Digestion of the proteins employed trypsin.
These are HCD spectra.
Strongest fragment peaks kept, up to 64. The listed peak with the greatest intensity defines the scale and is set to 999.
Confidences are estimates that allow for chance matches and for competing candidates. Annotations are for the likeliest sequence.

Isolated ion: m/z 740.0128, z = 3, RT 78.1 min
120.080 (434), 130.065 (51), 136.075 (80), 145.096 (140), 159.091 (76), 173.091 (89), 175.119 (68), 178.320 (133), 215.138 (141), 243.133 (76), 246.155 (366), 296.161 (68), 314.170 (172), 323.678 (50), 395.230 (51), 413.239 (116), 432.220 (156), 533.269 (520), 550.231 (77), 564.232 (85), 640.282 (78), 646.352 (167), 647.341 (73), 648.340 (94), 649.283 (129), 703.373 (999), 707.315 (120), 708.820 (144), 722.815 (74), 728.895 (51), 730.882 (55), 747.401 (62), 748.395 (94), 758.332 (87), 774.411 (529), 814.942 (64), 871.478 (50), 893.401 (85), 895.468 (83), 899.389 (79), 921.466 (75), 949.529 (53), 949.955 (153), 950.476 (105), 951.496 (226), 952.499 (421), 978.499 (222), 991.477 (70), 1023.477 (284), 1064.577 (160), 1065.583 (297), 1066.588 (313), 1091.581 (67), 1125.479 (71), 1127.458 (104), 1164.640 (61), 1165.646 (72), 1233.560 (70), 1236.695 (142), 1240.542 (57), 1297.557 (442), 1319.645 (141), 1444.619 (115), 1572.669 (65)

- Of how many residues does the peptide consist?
  It has 20 residues.

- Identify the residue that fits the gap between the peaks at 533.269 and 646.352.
  The observed gap, 113.083, agrees with the residue mass of leucine or isoleucine (L/I), 113.084.

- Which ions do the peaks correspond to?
  175.119 → y1+ +R
246.155 → y2+ +A
432.220 → y4+ +AD
533.269 → y5+ +T
646.352 → y6+ +L
323.678 → y6++
703.373 → y7+ +G
774.411 → y8+ +A
921.466 → y9+ +F
978.499 → y10+ +G
1091.581 → y11+ +L
1319.645 → y12+ +C[Nethylmaleimide]
893.401 → y16++
949.955 → y17++ +L
1023.477 → y18++ +M[Oxidation]
173.091 → b2+ +TA
899.389 → b8+
1127.458 → b9+ +C[Nethylmaleimide]
564.232 → b9++
1240.542 → b10+ +L
1297.557 → b11+ +G
649.283 → b11++
1444.619 → b12+ +F
722.815 → b12++
758.332 → b13++ +A
1572.669 → b14+ +G
991.477 → y18-CH4SO++
1233.560 → b11-CH4SO+
640.282 → b11-H2O++
145.096 → a2+
215.138 → int. LT
120.080 → imm F

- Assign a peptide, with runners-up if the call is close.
  TAM[Oxidation]LDDHVC[Nethylmaleimide]LGFAGLTADAR
Estimated probability: 0.99
Runners-up: none close

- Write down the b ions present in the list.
  b2, b8, b9, b10, b11, b12, b13 and b14.

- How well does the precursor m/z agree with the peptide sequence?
  Referenced to the computed m/z of 740.0138, the error is -1.3 ppm.